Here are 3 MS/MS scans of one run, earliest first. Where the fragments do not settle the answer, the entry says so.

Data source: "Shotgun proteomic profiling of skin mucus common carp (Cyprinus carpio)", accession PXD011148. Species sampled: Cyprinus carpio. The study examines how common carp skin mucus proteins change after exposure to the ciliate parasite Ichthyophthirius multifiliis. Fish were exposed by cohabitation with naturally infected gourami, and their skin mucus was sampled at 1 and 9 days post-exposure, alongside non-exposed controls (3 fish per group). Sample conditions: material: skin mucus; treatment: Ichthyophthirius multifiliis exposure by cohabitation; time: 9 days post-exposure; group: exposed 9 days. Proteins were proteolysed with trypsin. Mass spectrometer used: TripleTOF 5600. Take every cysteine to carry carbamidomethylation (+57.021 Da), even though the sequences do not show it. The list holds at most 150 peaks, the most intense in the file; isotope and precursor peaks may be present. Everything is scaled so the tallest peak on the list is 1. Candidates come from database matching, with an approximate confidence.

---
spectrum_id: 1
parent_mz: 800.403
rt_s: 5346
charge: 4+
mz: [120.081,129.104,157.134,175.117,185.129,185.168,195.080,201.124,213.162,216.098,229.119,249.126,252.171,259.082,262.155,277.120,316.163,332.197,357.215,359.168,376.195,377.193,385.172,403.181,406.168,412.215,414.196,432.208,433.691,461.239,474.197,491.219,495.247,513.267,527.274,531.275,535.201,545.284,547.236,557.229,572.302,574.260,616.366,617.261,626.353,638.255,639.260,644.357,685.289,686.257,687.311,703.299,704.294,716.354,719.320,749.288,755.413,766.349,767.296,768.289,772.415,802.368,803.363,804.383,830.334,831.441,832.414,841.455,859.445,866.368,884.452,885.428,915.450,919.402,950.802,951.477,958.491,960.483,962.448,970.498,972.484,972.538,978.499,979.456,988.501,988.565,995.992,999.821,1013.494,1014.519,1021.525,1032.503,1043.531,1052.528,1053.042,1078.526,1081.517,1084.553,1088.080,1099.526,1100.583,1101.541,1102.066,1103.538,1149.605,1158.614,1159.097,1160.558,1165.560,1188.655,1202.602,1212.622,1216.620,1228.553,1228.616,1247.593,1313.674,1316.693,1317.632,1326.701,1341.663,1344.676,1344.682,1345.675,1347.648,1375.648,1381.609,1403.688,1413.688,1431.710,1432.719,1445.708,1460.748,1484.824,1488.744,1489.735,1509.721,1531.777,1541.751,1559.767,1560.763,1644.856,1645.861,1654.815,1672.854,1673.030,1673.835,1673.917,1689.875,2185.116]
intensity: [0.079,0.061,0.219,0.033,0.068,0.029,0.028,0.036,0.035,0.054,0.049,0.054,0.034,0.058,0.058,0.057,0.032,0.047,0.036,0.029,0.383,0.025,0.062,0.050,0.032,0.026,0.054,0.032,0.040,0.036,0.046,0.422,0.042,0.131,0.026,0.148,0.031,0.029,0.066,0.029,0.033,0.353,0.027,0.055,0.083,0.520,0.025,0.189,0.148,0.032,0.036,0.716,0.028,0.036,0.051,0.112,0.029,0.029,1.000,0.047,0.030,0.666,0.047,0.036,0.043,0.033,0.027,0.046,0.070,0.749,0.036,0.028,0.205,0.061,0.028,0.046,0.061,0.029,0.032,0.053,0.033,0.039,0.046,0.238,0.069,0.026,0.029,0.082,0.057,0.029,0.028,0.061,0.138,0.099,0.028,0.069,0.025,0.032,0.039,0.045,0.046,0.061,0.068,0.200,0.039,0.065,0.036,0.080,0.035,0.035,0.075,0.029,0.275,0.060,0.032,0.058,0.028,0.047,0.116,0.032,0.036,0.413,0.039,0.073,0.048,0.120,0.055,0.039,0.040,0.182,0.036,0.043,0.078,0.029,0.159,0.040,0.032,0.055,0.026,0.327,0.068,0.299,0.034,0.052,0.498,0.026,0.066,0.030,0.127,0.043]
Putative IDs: none found
Neutral mass: 3197.583 Da

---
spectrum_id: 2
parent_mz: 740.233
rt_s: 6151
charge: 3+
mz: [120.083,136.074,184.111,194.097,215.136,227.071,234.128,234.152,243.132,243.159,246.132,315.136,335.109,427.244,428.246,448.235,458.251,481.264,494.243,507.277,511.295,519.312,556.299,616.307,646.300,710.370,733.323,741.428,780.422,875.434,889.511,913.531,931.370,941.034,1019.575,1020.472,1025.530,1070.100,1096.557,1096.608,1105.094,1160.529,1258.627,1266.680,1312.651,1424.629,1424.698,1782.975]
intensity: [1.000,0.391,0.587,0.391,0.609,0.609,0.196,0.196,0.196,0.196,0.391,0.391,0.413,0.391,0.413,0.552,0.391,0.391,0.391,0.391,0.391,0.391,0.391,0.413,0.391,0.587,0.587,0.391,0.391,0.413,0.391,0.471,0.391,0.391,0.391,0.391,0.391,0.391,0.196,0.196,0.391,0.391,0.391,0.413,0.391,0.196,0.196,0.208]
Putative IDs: no peptide assigned
Neutral mass: 2217.677 Da

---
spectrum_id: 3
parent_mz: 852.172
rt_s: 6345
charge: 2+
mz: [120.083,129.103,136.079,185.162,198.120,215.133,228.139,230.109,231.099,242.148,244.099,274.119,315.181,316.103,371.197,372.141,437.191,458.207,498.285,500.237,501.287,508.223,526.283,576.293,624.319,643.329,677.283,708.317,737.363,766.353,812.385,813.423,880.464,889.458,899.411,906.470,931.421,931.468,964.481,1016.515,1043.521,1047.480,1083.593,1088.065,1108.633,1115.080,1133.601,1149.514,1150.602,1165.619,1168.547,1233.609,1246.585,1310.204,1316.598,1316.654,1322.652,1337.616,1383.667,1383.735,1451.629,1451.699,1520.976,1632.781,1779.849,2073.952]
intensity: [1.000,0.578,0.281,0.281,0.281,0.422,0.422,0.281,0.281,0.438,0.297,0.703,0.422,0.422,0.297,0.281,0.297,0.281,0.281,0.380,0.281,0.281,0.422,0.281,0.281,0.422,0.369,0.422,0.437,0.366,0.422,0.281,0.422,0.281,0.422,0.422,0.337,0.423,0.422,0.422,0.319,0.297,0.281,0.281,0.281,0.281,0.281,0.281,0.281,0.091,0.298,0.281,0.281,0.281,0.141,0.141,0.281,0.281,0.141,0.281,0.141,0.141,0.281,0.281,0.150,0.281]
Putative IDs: no confident match
Neutral mass: 1702.329 Da